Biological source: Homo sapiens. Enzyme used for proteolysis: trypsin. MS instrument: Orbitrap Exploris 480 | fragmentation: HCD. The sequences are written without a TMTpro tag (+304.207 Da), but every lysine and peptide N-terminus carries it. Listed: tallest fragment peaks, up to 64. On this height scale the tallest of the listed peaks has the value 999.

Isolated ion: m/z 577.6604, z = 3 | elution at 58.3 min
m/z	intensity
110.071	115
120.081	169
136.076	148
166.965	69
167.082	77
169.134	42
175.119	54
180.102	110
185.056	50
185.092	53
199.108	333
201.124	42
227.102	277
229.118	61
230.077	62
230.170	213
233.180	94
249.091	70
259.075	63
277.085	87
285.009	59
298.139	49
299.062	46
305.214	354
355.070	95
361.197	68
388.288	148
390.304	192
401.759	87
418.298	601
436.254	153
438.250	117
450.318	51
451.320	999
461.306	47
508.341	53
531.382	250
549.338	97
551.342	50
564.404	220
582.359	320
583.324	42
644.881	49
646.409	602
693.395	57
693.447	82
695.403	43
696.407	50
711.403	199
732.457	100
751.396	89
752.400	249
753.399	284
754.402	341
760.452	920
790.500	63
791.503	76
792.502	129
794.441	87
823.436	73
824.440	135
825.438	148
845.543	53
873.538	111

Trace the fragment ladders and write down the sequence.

The neutral mass of the precursor (m/z 577.6604, 3+) is 1729.959 Da.

y ions in order from the C-terminus, measured from water plus a proton (19.018):
y1 451.320: +432.302 = K(+304.21)
y2 582.359: +131.039 = M
y3 711.403: +129.044 = E
From the last y ion up to MH+: 1019.56 = an unresolved gap

For the b series, read from the N-terminus and start from a proton (1.007):
b1 418.298: +417.291 = L/I with the terminal +304.21
b2 531.382: +113.084 = L/I
b3 646.409: +115.027 = D
b4 760.452: +114.043 = N
b5 873.538: +113.086 = L/I

The complement of y 711.403 lies 147.03 from b 873.538: M(+15.99)

Matched to ILDNLM(ox)EMK, 1729.960 Da calc. The steps do not tell L from I, so the letters chosen there are not shown by the ladders.

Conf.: almost certain, 99%
Peaks accounted for: 201.12 (internal LD-CO); 229.12 (internal LD); 230.08 (internal DN); 249.09 (internal M(ox)E-CO); 259.08 (internal M(ox)E-H2O); 277.09 (internal M(ox)E); 305.21 (whole tag); 390.30 (a1); 418.30 (b1); 451.32 (y1); 531.38 (b2); 582.36 (y2); 646.41 (b3); 693.40 (y3-H2O); 711.40 (y3); 732.46 (a4); 760.45 (b4); 794.44 (y4-CH4SO); 845.54 (a5); 873.54 (b5)